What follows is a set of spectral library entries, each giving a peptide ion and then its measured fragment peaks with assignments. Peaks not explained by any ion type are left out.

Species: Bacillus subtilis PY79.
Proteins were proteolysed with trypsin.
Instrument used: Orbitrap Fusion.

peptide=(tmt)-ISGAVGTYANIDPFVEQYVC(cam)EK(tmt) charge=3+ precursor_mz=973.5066
120.081 (18) F immonium,
136.076 (75) Y immonium,
217.134 (42) PF-CO internal,
230.170 (71) tag ion,
245.129 (48) PF internal,
258.109 (8) EQ internal,
315.260 (11) a1,
343.255 (22) b1,
344.197 (11) PFV internal,
360.156 (11) DPF internal,
376.276 (73) y1,
430.288 (11) b2,
473.240 (11) IDPF internal,
487.307 (18) b3,
505.320 (32) y2,
530.351 (12) a4,
558.346 (100) b4,
657.415 (64) b5,
665.352 (86) y3,
714.437 (51) b6,
764.420 (66) y4,
787.490 (16) a7,
797.474 (53) b7-H2O,
815.485 (91) b7,
927.483 (33) y5,
950.547 (13) a8,
960.544 (30) b8-H2O,
978.550 (36) b8,
1038.519 (9) y6-NH3,
1049.589 (30) b9,
1055.539 (22) y6,
1163.631 (53) b10,
1184.585 (39) y7,
1276.716 (18) b11,
1391.744 (34) b12
Confidence: 0.99

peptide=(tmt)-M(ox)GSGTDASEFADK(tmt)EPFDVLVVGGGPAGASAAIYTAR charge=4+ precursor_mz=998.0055
120.081 (9) F immonium,
175.119 (8) y1,
212.104 (3) GGP internal,
226.119 (5) GPA internal,
230.170 (20) tag ion,
347.204 (3) y3,
360.156 (16) PFD internal,
459.224 (3) PFDV internal,
487.310 (4) K(tmt)E internal,
510.269 (8) y4,
521.260 (3) b3,
602.337 (3) DK(tmt)E internal,
623.356 (3) y5,
694.392 (8) y6,
730.359 (12) b6-CH4SO,
765.426 (8) y7,
794.357 (16) b6,
801.395 (3) b7-CH4SO,
852.458 (19) y8,
865.393 (6) b7,
923.498 (15) y9,
952.435 (4) b8,
980.520 (33) y10,
1017.466 (3) b9-CH4SO,
1051.556 (12) y11,
1081.472 (18) b9,
1205.619 (15) y13,
1262.656 (16) y14,
1319.674 (42) y15,
1418.740 (8) y16,
1771.867 (15) b13,
1836.907 (45) b14-CH4SO,
1900.905 (53) b14,
2196.058 (100) b17-CH4SO,
2260.055 (69) b17
Confidence: 0.99

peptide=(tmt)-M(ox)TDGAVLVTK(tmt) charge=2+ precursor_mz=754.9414
228.135 (1) GAV internal,
230.171 (33) tag ion,
376.277 (17) y1,
377.207 (3) b1,
386.261 (2) y5-NH3²⁺,
414.257 (3) b2-CH4SO,
477.325 (27) y2,
529.284 (33) b3-CH4SO,
576.394 (17) y3,
586.306 (7) b4-CH4SO,
593.283 (3) b3,
657.343 (23) b5-CH4SO,
689.479 (19) y4,
693.350 (2) a5,
721.341 (4) b5,
722.945 (100) precursor-CH4SO²⁺,
788.547 (9) y5,
820.410 (4) b6,
859.585 (3) y6,
869.496 (29) b7-CH4SO,
916.606 (24) y7,
933.495 (4) b7,
968.564 (19) b8-CH4SO,
1031.632 (24) y8,
1069.613 (5) b9-CH4SO,
1132.681 (10) y9,
1508.881 (10) precursor
Confidence: 0.99

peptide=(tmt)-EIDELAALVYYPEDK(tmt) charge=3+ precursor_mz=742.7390
102.055 (1) E immonium,
136.076 (14) Y immonium,
185.129 (1) LA internal,
199.108 (3) PE-CO internal,
227.103 (2) PE internal,
230.171 (19) tag ion,
342.131 (1) PED internal,
376.277 (33) y1,
472.299 (3) b2,
491.305 (15) y2,
587.326 (11) b3,
602.338 (2) y3-H2O,
620.348 (15) y3,
688.375 (3) a4,
716.370 (44) b4,
717.400 (86) y4,
801.459 (3) a5,
811.443 (3) b5-H2O,
829.453 (69) b5,
872.496 (2) a6,
880.465 (20) y5,
882.480 (1) b6-H2O,
900.491 (87) b6,
943.534 (4) a7,
971.528 (100) b7,
1043.528 (14) y6,
1056.617 (2) a8,
1084.612 (24) b8,
1142.594 (3) y7,
1183.681 (6) b9
Confidence: 0.99